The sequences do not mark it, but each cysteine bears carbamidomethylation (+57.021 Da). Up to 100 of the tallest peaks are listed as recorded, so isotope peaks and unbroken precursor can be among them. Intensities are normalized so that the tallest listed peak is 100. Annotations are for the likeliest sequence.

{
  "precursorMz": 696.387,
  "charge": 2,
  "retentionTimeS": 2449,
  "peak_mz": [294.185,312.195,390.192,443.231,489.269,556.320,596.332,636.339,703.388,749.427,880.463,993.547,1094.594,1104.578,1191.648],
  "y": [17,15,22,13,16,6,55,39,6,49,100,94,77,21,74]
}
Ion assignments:
489.269,y5
636.339,y6 +F
749.427,y7 +I
880.463,y8 +M
993.547,y9 +I
1094.594,y10 +T
1191.648,y11 +P
596.332,y11++
312.195,int. IPT
443.231,int. PTIM
556.320,int. PTIMI
703.388,int. PTIMIF
Proposed peptides:
  SIPTIMIFVGGEK (0.99)
Mods: none
Elemental formula: C64H106N14O18S

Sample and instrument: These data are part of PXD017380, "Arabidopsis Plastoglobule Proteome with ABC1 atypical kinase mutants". The sample under study is from Arabidopsis thaliana. Experimental condition: strain: Col-0; time: 2.5 weeks growth; medium: soil, 16 hour photoperiod. Digestion protease: trypsin. Mass spectrometer: Q Exactive.